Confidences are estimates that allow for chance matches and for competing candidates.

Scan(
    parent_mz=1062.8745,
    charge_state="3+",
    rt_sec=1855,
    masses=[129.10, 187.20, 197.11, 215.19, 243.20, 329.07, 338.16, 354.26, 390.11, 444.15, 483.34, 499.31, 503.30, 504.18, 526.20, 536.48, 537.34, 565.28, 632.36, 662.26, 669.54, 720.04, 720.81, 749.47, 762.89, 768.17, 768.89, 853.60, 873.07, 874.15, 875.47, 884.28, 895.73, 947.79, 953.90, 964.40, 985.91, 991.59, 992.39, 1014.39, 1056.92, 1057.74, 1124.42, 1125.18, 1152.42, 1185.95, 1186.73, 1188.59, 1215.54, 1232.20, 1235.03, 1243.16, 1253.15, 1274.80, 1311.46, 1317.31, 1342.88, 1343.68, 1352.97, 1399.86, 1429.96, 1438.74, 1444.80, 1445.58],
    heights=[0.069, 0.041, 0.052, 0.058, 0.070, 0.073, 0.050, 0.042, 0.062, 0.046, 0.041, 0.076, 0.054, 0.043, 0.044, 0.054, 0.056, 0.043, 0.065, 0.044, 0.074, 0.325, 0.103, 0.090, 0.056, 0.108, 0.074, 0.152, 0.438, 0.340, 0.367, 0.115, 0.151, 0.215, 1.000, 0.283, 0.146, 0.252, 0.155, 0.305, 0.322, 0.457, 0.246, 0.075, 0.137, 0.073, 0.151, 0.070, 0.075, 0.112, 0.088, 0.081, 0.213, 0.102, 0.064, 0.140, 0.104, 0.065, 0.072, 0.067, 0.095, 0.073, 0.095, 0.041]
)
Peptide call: DVNPGAKEETPGQRPVVTETHQLAELNEK
How sure: very likely, 90%
Mods: none
Formula: C135H220N40O49
Calculated mass: 3185.5953 Da
Bonds covered: 14 of 28
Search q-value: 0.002
Protein: Serine/arginine repetitive matrix protein 2 (Srrm2, Q8BTI8)
Protein positions: 102-130
Order taken from the database: D1-V2, P4-G5, T10-Q13, R14-T18, E19-Q22, L23-A24, N27-E28
Identified fragments: 390.11 y3; 503.30 y4; 632.36 y5; 1311.46 y11; 1124.42 y20++; 1188.59 y21++; 1253.15 y22++; 1317.31 y23++; 1352.97 y24++; 1429.96 y26++; 953.90 y26+++; 991.59 y27+++; 215.19 b2; 329.07 b3; 483.34 b5; 662.26 b13++; 1185.95 b22++; 1342.88 b25++; 895.73 b25+++; 1014.39 b28+++; 129.10 y1-H2O; 197.11 b2-H2O; 537.34 b6-NH3; 187.20 a2; 1056.92 precursor-H2O+++

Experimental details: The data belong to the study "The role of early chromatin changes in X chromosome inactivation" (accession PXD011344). The sample analysed here came from Mus musculus. The sample: strain: TX1072 female embryonic stem cell line or derived clone; material: embryonic stem cell nuclear extract; extract: anti-FLAG immunoprecipitation, on-bead digest. The digesting enzyme was trypsin. The peptide ions were fragmented by HCD; the mass spectrometer was Orbitrap Fusion. MS2 resolution: low (0.5 m/z tolerance).